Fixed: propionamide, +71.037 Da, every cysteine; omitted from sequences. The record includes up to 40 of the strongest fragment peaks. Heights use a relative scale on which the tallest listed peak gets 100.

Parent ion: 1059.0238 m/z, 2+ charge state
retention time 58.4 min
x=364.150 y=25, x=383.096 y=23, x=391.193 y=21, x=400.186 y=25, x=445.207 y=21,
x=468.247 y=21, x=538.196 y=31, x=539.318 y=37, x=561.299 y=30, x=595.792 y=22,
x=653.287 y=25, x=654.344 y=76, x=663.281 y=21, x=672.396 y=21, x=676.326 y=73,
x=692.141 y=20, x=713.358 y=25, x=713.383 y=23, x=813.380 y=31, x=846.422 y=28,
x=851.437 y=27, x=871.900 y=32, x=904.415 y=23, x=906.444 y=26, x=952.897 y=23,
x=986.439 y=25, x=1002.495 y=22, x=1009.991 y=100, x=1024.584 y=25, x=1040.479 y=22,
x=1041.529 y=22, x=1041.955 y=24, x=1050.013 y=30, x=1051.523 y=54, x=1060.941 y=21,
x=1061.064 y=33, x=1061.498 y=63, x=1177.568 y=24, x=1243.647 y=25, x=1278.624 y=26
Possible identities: {"VPLAGTDGETTTQGLDGLSER": "70%", "another sequence or form": "30%"}
Precursor neutral mass: 2116.033 Da
Ions assigned: 391.193: y3, 561.299: y5, 676.326: y6, 846.422: y8, 904.415: y18^2+, 539.318: b6, 654.344: b7, 1050.013: parent-H2O^2+

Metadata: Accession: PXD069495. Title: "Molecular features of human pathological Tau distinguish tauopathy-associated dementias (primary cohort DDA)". Species sampled: Homo sapiens. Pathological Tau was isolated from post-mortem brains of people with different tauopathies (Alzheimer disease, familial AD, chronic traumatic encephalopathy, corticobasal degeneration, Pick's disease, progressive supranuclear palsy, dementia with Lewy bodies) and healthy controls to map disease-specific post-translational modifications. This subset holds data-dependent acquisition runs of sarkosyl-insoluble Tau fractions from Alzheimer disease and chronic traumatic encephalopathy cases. Sample conditions: material: cerebral cortex; clinical group: Alzheimer disease; extract: sarkosyl-insoluble fraction. For digestion, trypsin was used. Data were collected on timsTOF Pro.